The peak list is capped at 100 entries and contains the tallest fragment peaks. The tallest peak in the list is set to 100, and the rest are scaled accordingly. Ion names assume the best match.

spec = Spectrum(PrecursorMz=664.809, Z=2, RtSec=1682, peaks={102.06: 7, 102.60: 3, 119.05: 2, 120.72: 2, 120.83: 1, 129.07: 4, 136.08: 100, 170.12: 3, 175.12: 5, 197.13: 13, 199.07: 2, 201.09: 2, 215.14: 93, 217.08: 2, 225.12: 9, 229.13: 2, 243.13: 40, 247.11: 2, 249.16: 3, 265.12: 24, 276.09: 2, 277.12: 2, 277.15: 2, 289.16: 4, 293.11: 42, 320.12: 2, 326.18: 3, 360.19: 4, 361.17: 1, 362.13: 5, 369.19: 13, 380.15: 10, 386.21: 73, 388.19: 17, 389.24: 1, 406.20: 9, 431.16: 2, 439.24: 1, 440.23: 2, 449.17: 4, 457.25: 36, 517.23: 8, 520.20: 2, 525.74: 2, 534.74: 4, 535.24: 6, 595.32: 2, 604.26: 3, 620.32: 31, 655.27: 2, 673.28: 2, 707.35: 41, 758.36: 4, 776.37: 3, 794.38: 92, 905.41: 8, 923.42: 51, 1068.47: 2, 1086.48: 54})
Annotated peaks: 175.12 y1 +R | 289.16 y3 +GG | 386.21 y4 +P | 457.25 y5 +A | 620.32 y6 +Y | 707.35 y7 +S | 794.38 y8 +S | 923.42 y9 +E | 1086.48 y10 +Y | 243.13 b2 +EI | 406.20 b3 +Y | 535.24 b4 +E | 369.19 y4-NH3 | 440.23 y5-NH3 | 776.37 y8-H2O | 905.41 y9-H2O | 1068.47 y10-H2O | 534.74 y10-H2O++ | 225.12 b2-H2O | 388.19 b3-H2O | 517.23 b4-H2O | 604.26 b5-H2O | 102.06 a1 | 215.14 a2 | 199.07 internal-ES-H2O | 217.08 internal-ES | 249.16 internal-IY-CO | 265.12 internal-YE-CO | 277.15 internal-IY | 293.11 internal-YE | 362.13 internal-YES-H2O | 380.15 internal-YES | 136.08 Y immonium
Best candidate: EIYESSYAPGGR
Match confidence: 99%
Other possibilities: n/a
Modifications: none
Molecular formula: C58H85N15O21
Taxon: Paracoccus denitrificans
Neutral mass: 1327.603 Da
Stretches of unproven order: E1-I2

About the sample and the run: The origin of the sample is Paracoccus denitrificans SD1. Experimental condition: material: cells. The protease here was trypsin. Run on Orbitrap Exploris 480, fragmented with HCD.